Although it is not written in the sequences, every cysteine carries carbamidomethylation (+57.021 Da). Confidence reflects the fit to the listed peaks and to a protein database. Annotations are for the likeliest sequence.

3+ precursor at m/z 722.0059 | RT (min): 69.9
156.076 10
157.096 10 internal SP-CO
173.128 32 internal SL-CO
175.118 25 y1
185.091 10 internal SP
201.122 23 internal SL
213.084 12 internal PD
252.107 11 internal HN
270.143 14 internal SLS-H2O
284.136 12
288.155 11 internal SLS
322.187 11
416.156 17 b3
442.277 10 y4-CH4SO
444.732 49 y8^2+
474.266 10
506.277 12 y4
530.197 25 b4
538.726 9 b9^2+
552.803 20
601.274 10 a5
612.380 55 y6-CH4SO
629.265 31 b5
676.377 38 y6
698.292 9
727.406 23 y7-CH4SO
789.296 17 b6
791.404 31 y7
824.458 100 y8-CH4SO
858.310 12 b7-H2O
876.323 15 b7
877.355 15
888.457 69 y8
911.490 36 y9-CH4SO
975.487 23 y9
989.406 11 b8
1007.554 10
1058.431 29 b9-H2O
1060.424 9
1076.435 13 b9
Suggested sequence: YDHNVCSLSLSPDGLM[+15.9949]LAR 99%
Modified residues: oxidation on M16
Chemical formula: C91H146N26O31S2
Precursor mass error: -6.0 ppm
Matched intensity: 88%
Backbone bonds with an ion: 13 of 18
Source protein: Uncharacterized protein (NITMOv2_3628, A0A0K2GGD6)
Location: 131-149

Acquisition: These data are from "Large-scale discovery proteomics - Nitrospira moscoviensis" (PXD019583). Origin (species): Nitrospira moscoviensis. Sample conditions: run type: fraction series; strain: M-1; genome: NZ_CP011801.1; material: cells; medium: NOB mineral salts medium with nitrite; setting: membrane bioreactor, steady state; extract: soluble protein fraction, high pH reversed-phase fractionated; fraction: high pH fraction 6. Enzyme used for proteolysis: trypsin. Recorded on Q Exactive.